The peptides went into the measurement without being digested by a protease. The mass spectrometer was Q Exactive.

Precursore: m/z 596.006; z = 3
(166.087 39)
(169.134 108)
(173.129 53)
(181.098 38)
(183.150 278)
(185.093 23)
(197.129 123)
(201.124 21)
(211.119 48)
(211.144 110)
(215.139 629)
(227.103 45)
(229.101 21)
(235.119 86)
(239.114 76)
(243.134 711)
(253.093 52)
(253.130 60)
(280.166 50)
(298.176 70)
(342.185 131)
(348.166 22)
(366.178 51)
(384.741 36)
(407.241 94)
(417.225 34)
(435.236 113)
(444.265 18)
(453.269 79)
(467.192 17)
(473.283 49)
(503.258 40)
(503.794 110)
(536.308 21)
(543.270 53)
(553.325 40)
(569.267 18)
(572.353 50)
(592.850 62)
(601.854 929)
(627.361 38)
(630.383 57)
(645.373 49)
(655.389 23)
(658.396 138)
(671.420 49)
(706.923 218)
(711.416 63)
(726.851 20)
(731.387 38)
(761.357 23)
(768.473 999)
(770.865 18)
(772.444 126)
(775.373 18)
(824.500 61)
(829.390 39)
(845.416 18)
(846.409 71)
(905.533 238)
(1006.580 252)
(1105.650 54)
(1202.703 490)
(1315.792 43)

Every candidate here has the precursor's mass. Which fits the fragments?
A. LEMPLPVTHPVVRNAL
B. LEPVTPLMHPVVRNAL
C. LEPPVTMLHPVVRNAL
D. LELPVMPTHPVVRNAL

Choose A, LEMPLPVTHPVVRNAL.

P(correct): 99%
What each peak is:
473.28 y(4)
572.35 y(5)
671.42 y(6)
768.47 y(7)
384.74 y(7) 2+
905.53 y(8)
453.27 y(8) 2+
1006.58 y(9)
503.79 y(9) 2+
1105.65 y(10)
553.33 y(10) 2+
1202.70 y(11)
601.85 y(11) 2+
1315.79 y(12)
658.40 y(12) 2+
706.92 y(13) 2+
772.44 y(14) 2+
243.13 b(2)
592.85 y(11)-H2O 2+
215.14 a(2)
169.13 int(PV-CO)
173.13 int(VT-CO)
183.15 int(PL-CO)
197.13 int(PV)
201.12 int(VT)
211.12 int(TH-CO)
211.14 int(PL)
229.10 int(MP)
235.12 int(HP)
239.11 int(TH)
280.17 int(PVT-H2O)
298.18 int(PVT)
342.19 int(MPL)
435.24 int(PVTH)
645.37 int(PLPVTH)